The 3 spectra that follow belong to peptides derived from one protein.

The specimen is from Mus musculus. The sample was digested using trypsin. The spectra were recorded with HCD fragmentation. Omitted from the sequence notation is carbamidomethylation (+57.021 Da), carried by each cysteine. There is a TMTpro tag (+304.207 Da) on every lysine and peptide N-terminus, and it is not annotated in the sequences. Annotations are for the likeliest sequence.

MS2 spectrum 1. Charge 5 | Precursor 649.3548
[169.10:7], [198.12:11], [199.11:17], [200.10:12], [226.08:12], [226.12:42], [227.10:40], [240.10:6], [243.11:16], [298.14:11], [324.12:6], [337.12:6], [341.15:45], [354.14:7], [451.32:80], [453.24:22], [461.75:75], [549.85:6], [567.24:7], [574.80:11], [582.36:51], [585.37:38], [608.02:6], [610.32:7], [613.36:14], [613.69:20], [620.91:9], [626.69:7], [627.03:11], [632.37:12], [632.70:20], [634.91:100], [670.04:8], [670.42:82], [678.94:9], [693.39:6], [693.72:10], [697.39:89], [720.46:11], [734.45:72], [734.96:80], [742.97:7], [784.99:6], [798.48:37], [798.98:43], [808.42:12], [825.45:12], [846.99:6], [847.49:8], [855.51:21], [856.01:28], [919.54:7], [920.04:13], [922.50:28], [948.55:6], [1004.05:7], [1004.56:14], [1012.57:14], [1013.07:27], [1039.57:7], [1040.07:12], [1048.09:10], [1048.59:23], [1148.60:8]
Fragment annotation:
169.10	int. AP
198.12	int. PQ-CO
199.11	int. PE-CO
200.10	int. AQ
226.12	int. PQ
227.10	int. PE
243.11	int. QN
298.14	int. EAP
341.15	int. PQD
451.32	y1
453.24	y5-NH3++
461.75	y5++
549.85	b7++
567.24	int. PEPQD
574.80	y7++
582.36	y2
585.37	b8++
610.32	y8++
634.91	b9++
670.42	b10++
697.39	y3
734.45	b11++
734.96	b11++ iso1
798.48	b12++
798.98	b12++ iso1
808.42	y4-NH3
825.45	y4
846.99	b13-NH3++
847.49	b13-NH3++ iso1
855.51	b13++
856.01	b13++ iso1
919.54	b14++
920.04	b14++ iso1
922.50	y5
1004.05	b16-NH3++
1004.56	b16-NH3++ iso1
1012.57	b16++
1013.07	b16++ iso1
1039.57	b17-NH3++
1040.07	b17-NH3++ iso1
1048.09	b17++
1048.59	b17++ iso1
1148.60	y7
What it could be:
#1 VLRPQVTAVAQQNQGEAPEPQDMK, 0.99

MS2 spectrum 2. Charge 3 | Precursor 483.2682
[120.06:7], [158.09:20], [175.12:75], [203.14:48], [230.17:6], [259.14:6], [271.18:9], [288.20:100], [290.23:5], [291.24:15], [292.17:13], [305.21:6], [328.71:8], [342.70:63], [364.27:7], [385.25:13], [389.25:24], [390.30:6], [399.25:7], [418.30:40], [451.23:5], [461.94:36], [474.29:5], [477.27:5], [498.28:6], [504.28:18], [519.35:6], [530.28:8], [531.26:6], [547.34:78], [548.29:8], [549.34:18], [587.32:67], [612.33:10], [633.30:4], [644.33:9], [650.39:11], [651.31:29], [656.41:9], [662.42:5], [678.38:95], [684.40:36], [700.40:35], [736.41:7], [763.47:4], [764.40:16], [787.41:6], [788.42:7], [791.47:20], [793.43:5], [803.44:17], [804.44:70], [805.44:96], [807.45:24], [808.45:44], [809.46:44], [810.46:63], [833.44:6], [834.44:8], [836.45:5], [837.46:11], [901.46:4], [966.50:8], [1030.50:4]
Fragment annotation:
158.09	y1-NH3
175.12	y1
259.14	y2-NH3
305.21	tag ion
342.70	b3++
389.25	y3
390.30	a1
399.25	b4++
418.30	b1
451.23	y7++
461.94	p-CH4SO+++
477.27	p-H2O+++
504.28	y4
519.35	a2
530.28	b6++
547.34	b2
587.32	y5-CH4SO
633.30	y5-H2O
651.31	y5
656.41	a3
684.40	b3
700.40	y6-CH4SO
764.40	y6
837.46	y7-CH4SO
901.46	y7
966.50	y8-CH4SO
1030.50	y8
What it could be:
#1 LEHIM[Oxidation]DLTR, 0.99

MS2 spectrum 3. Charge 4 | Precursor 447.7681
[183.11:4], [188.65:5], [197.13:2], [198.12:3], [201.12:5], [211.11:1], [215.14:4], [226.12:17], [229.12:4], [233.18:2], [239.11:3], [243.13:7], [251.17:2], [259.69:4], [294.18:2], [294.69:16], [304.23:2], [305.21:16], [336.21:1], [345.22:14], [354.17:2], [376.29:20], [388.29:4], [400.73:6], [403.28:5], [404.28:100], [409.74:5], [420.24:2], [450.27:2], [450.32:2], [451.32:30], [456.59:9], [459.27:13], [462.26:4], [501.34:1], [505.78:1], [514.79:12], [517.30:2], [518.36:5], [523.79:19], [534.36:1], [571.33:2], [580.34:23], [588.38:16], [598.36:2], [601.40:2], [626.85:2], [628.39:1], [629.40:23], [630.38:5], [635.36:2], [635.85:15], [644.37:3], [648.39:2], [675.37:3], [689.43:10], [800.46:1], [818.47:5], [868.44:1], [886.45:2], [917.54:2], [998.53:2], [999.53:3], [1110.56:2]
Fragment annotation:
198.12	int. PQ-CO
201.12	int. EV-CO
211.11	int. EV-H2O
215.14	int. IE-CO
226.12	int. PQ
229.12	int. EV
239.11	int. TH
243.13	int. IE
294.69	y2++
305.21	tag ion
336.21	y3-H2O++
345.22	y3++
376.29	a1
400.73	y4-H2O++
404.28	b1
409.74	y4++
450.27	y5-H2O++
451.32	y1
459.27	y5++
462.26	y9+++
501.34	b2
514.79	y6-H2O++
523.79	y6++
571.33	y7-H2O++
580.34	y7++
588.38	y2
601.40	a3
629.40	b3
635.36	y8-H2O++
635.85	y8-NH3++
644.37	y8++
689.43	y3
800.46	y4-H2O
818.47	y4
917.54	y5
What it could be:
#1 VPQIEVETHK, 0.99

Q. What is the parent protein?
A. Cytoplasmic dynein 1 heavy chain 1 (Dync1h1, Q9JHU4).